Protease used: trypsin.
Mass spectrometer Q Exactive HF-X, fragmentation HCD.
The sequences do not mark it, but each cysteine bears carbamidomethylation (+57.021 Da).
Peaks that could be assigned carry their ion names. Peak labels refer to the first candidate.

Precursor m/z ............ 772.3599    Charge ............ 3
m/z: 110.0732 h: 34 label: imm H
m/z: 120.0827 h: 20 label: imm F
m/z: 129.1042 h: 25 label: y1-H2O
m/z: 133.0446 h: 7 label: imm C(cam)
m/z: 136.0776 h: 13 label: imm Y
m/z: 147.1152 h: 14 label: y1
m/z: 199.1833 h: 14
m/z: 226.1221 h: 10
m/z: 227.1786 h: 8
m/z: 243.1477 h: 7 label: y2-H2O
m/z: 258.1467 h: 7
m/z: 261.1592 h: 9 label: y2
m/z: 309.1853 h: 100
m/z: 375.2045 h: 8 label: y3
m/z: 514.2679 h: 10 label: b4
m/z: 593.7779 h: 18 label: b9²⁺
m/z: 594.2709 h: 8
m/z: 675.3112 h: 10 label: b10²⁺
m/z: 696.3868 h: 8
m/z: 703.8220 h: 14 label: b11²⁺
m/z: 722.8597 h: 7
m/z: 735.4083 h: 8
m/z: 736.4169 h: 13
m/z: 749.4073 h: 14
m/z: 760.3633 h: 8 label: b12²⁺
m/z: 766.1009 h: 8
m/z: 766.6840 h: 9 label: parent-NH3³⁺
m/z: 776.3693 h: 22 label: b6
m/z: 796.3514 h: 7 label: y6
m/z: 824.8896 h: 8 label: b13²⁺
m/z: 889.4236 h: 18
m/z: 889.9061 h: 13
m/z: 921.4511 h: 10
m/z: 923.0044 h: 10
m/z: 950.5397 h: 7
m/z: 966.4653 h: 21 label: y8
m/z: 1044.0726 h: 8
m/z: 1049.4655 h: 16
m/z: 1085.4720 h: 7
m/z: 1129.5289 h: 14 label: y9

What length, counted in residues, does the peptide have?
18 residues in total.

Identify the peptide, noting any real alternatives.
RLEDFDICHYGIEEYNNK, probability 99%

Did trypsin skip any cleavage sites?
Missed cleavages: 1; C-terminal to R1.

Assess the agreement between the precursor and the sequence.
Calculation gives m/z 772.3514, hence an error of +11.0 ppm.

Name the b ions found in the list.
b4, b6, b9, b10, b11, b12 and b13.